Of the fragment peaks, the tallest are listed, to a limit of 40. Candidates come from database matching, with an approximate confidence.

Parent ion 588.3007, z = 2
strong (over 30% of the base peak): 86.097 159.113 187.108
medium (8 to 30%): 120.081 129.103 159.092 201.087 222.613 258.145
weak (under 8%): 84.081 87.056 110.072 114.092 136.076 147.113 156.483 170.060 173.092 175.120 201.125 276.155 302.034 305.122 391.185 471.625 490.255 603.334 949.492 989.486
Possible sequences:
1) SVAEWLVDEK, probability 0.99
Elemental formula: C53H82N12O18; Error: -0.1 ppm; Intensity explained: 80%; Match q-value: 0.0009; Residues whose order the peaks leave open: S1-V2, E4-W5
Fragment assignments:
m/z 84.081: K-NH3 immonium
m/z 86.097: L/I immonium
m/z 129.103: y1-H2O
m/z 147.113: y1
m/z 159.092: W immonium
m/z 159.113: a2
m/z 173.092: int AE-CO
m/z 187.108: b2
m/z 201.087: int AE
m/z 258.145: b3
m/z 276.155: y2
m/z 391.185: y3
m/z 490.255: y4
m/z 603.334: y5
m/z 989.486: y8

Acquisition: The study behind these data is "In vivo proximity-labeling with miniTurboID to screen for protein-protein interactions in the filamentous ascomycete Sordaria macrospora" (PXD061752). Sample species: Sordaria macrospora. Conditions of this sample: material: mycelium, biotin affinity-enriched proteins; medium: Biomalt maize medium. Proteins were proteolysed with trypsin. Acquired on Q Exactive HF. Fragment m/z values are singly charged equivalents where a charge could be assigned, and as recorded otherwise.